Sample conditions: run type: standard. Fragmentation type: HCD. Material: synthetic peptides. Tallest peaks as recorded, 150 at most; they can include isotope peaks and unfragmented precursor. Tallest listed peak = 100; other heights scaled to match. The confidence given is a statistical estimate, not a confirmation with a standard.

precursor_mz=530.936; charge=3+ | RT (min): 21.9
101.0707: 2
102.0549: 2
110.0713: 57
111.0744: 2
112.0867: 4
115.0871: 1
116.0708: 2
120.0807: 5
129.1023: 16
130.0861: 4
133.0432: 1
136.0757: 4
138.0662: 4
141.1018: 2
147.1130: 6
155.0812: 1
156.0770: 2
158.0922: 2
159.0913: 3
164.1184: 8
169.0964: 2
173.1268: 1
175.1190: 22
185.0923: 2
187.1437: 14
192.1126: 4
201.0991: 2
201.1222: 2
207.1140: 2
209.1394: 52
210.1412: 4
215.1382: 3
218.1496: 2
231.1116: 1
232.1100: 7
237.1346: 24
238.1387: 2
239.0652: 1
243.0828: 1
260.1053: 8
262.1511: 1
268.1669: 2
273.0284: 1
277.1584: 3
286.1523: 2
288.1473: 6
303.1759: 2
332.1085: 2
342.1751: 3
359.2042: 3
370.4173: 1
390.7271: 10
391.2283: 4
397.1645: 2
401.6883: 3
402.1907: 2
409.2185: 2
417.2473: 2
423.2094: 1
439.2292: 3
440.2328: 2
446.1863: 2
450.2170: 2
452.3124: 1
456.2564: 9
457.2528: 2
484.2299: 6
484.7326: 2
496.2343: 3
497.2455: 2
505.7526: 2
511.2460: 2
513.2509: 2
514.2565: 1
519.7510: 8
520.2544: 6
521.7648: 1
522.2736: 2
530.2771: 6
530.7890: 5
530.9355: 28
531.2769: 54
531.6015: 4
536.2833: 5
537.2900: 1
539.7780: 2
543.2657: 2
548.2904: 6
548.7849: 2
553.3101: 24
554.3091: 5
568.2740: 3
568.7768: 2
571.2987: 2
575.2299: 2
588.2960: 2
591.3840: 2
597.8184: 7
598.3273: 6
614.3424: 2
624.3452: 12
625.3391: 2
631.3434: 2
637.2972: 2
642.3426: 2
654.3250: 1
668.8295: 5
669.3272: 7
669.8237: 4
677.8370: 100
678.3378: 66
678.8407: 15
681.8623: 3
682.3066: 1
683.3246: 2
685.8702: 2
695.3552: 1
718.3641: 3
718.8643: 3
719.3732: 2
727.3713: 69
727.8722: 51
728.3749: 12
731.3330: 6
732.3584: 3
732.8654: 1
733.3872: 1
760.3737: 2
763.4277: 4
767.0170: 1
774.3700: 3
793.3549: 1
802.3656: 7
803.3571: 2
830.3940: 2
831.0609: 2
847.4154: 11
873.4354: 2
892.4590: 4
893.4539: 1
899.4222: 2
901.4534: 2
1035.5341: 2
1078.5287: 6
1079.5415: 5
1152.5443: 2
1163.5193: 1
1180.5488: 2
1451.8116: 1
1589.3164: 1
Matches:
* HVC[Carbamidomethyl]VWERAPPPSR - firm
PTMs: carbamidomethylation on C3
Chemical formula: C70H107N23O18S
Calculated monoisotopic mass: 1589.7885 Da
Intensity explained: 70%
Order not fixed by the main ion series: none
Interpreted peaks: y11(2+) 677.84, y12(2+) 727.37, y11(2+) iso1 678.34, imm. H 110.07, a2 209.14, y12(2+) iso1 727.87, p(3+) 530.94, b2 237.13, y5 553.31, y1 175.12, y11(2+) iso2 678.84, y6 624.35, y12(2+) iso2 728.37, y7(2+) 390.73, y4 456.26, b8(2+) 519.75, internal VC[Carbamidomethyl] 260.11, internal VC[Carbamidomethyl]-28 232.11, y11-17(2+) 669.33, y10(2+) 597.82, y9(2+) 548.29, b7(2+) 484.23, b8(2+) iso1 520.25, y11-18(2+) 668.83, y5 iso1 554.31, y5-17 536.28, y7(2+) iso1 391.23, a2 iso1 210.14, y8-17 892.46, y7-17 763.43, y11-17(2+) iso1 669.82, imm. R-17 112.09, b4 496.23, imm. W 159.09, b9(2+) 568.27, y12-18(2+) 718.36, y12-18(2+) iso1 718.86, y3-17 342.18, y3 359.20, y4-17 439.23, y5(2+) 277.16, b7(2+) iso1 484.73, b3 397.16, internal C[Carbamidomethyl]VW 446.19, internal VW 286.15, imm. H iso1 111.07, internal C[Carbamidomethyl]VWE 575.23, y1-17 158.09, internal AP 169.10, b2 iso1 238.14, y9-17(2+) 539.78, internal PS 185.09, imm. E 102.05, internal VWER 571.30, internal WERA 543.27, b9(2+) iso1 568.78, internal AP-28 141.10, imm. C(cam) 133.04, y2 262.15, b5 682.31, y5-17 iso1 537.29